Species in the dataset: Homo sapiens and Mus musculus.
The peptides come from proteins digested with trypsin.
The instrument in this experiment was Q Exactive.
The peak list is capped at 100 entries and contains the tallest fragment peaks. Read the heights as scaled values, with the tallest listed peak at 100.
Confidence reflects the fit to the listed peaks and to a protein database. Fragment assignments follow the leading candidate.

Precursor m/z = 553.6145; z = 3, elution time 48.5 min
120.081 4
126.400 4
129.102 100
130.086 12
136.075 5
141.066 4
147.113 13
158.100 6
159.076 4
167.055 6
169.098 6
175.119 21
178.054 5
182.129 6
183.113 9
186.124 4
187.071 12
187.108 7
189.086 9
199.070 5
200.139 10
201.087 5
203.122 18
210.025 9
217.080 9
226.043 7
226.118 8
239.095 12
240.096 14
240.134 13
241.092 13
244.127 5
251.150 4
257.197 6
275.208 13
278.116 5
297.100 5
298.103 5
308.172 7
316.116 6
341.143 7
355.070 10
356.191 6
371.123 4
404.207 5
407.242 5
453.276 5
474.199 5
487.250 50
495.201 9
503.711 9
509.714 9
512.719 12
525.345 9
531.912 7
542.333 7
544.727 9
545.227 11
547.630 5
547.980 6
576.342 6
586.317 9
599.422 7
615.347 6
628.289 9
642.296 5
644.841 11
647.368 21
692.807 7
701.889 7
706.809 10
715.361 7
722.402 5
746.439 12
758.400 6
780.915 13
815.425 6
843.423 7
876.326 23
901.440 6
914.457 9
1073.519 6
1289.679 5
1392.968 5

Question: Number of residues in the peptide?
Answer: The peptide has 16 residues.

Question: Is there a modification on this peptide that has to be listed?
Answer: Modifications to report: none.

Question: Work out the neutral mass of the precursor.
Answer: The calculation (m/z − 1.00728) × 3 returns 1657.822 Da.

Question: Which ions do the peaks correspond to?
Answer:
y1: 147.113
y4: 487.250
y4++: 244.127
y5: 586.317
y6: 715.361
y8: 901.440
b2: 200.139
b6: 542.333
b8: 758.400
b9: 815.425
b11: 1073.519
y1-H2O: 129.102
y1-NH3: 130.086
b2-H2O: 182.129
b2-NH3: 183.113
b5-H2O: 453.276

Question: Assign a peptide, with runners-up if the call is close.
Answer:
#1 KAALSASEGEEVPQDK	99%